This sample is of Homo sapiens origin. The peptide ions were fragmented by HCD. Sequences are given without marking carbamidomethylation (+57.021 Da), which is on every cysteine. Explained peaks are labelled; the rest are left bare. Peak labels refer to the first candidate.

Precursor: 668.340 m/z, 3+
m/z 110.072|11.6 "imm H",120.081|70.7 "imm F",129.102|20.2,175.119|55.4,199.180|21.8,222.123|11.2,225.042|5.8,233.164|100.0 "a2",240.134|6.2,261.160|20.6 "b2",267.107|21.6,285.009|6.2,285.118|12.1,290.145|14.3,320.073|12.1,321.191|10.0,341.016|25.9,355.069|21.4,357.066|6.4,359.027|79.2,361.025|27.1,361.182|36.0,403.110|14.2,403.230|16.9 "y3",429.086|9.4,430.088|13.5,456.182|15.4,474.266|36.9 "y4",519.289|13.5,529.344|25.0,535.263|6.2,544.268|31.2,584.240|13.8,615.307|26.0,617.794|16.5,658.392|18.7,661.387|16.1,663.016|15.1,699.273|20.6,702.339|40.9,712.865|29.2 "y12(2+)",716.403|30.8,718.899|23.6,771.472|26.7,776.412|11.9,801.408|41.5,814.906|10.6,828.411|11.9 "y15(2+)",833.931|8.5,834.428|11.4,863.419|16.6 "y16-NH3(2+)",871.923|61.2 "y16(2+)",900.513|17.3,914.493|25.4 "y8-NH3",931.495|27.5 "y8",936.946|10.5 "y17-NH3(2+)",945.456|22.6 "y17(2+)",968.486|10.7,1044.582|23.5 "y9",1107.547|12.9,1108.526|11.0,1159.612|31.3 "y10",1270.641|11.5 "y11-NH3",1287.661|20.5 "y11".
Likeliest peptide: IFSGSSHQDLSQ(deam)KIADRL
Probability: 0.90
Runners-up: none close
Chemical formula: C86H139N25O30 | Monoisotopic mass: 2002.0120 Da | Backbone bonds with an ion: 10 of 17 | Precursor neutral mass: 2001.998 Da | Residues the ladder does not order: G4-S6, S11-I14, D16-L18